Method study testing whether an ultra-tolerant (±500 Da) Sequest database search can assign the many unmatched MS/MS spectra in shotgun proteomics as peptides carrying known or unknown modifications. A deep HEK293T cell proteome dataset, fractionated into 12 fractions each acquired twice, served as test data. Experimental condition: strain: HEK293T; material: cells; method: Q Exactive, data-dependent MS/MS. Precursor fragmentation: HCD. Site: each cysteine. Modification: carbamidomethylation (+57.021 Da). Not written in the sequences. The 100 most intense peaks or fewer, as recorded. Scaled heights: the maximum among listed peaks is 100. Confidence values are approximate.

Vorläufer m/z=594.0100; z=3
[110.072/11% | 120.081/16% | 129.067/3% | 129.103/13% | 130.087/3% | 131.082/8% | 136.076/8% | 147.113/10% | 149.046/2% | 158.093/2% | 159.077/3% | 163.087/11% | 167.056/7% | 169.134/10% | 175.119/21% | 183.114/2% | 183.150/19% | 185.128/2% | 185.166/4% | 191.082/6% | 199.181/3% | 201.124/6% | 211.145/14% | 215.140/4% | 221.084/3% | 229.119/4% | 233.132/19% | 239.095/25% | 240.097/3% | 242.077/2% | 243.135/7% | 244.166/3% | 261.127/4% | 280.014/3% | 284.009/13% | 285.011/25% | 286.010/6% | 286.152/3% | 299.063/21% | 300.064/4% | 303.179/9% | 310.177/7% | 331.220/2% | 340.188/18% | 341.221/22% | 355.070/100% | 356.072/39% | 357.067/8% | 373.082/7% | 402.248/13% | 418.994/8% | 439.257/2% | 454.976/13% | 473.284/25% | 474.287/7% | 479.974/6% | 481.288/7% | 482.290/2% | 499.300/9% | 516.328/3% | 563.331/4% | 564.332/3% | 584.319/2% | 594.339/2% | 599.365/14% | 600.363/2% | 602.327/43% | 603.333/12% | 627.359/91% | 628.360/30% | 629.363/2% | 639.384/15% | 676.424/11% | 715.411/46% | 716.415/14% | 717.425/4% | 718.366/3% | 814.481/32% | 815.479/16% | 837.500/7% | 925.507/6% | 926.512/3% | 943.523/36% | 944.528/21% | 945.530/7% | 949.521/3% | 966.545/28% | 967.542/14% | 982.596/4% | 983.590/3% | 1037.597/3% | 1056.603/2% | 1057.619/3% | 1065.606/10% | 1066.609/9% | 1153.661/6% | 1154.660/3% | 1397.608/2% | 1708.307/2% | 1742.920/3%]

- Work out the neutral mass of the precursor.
  Computed: 1779.008 Da. Method: (m/z − 1.00728) × 3.

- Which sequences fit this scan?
  RLAGTQPLEVLEAVQR
Match probability: 0.99

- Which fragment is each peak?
  175.119 y1+
303.179 y2+
402.248 y3+
473.284 y4+
602.327 y5+
715.411 y6+
814.481 y7+
943.523 y8+
1056.603 y9+
1153.661 y10+
499.300 b5+
627.359 b6+
837.500 b8+
966.545 b9+
1065.606 b10+
158.093 y1-NH3+
286.152 y2-NH3+
584.319 y5-H2O+
925.507 y8-H2O+
481.288 b5-H2O+
949.521 b9-NH3+
599.365 a6+
129.067 AG internal
131.082 GT-CO internal
159.077 GT internal
183.150 PL-CO internal
185.128 LA internal
201.124 EV-CO internal
211.145 PL internal
215.140 LE-CO internal
229.119 EV internal
243.135 LE internal
340.188 PLE internal
439.257 PLEV internal
474.287 y4+ 13C
482.290 b5-H2O+ 13C
600.363 a6+ 13C
603.333 y5+ 13C
628.360 b6+ 13C
629.363 b6+ 13C2
716.415 y6+ 13C
815.479 y7+ 13C
926.512 y8-H2O+ 13C
944.528 y8+ 13C
945.530 y8+ 13C2
967.542 b9+ 13C
1066.609 b10+ 13C
1154.660 y10+ 13C

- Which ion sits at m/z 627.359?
  Identity of m/z 627.359: b6+ - the first 6 residues (RLAGTQ), charge 1+.

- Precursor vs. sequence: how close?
  That is an error of +4.4 ppm, since the calculated m/z is 594.0074.

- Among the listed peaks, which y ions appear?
  y1, y2, y3, y4, y5, y6, y7, y8, y9 and y10.

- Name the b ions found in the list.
  b5, b6, b8, b9 and b10.